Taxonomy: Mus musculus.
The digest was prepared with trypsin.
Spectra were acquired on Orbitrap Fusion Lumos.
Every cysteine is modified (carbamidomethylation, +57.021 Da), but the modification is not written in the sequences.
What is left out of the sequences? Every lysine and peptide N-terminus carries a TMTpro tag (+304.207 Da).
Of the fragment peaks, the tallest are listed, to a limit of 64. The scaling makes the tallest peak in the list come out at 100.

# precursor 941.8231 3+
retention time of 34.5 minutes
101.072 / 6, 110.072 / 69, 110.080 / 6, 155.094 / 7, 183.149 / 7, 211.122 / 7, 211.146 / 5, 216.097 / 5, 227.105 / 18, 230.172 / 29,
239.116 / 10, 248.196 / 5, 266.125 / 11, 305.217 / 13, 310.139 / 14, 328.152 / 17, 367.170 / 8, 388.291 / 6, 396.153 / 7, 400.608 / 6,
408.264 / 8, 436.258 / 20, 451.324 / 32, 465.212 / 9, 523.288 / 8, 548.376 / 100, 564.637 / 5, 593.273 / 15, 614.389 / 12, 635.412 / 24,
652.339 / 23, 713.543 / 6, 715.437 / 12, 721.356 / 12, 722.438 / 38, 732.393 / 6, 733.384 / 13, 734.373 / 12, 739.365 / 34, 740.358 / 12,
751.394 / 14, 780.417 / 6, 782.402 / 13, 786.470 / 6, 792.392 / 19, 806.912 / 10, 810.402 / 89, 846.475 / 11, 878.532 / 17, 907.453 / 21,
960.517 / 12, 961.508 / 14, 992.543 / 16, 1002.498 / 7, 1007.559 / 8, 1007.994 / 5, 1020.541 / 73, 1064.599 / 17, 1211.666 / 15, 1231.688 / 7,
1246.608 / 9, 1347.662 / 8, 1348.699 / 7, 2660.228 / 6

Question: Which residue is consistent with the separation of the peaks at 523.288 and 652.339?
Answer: Observed difference: 129.051. Matching residue: glutamate (E). Residue mass: 129.043.

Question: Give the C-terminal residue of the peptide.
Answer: Lysine, symbol K.

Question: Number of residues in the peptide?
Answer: 21 residues long.

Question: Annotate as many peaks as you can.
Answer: 451.324 [y1]; 548.376 [y2]; 635.412 [y3]; 722.438 [y4]; 878.532 [y6]; 1007.559 [y7]; 1064.599 [y8]; 1211.666 [y9]; 436.258 [b1]; 523.288 [b2]; 652.339 [b3]; 739.365 [b4]; 810.402 [b5]; 907.453 [b6]; 1020.541 [b7]; 1347.662 [b10]; 806.912 [b12^2]; 780.417 [y12-H2O^2]; 721.356 [b4-H2O]; 792.392 [b5-H2O]; 408.264 [a1]; 782.402 [a5]; 992.543 [a7]; 183.149 [int. PL-CO]; 211.122 [int. TH-CO]; 211.146 [int. PL]; 227.105 [int. PE]; 239.116 [int. TH]; 266.125 [int. HQ]; 310.139 [int. PET-H2O]; 328.152 [int. PET]; 465.212 [int. PETH]; 593.273 [int. PETHQ]; 101.072 [Q immonium]; 110.072 [H immonium]; 305.217 [intact tag]

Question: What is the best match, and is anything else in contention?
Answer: MSESAPLPETHQFGEGVSSPK 0.99

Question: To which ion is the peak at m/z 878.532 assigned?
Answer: m/z 878.532 corresponds to y6, i.e. the last 6 residues (GVSSPK), charge 1+.

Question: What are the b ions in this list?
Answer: b1, b2, b3, b4, b5, b6, b7, b10 and b12.

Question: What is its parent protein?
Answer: Neurosecretory protein VGF (Vgf, Q0VGU4), residues 238 to 258.

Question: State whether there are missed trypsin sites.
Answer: The peptide contains none.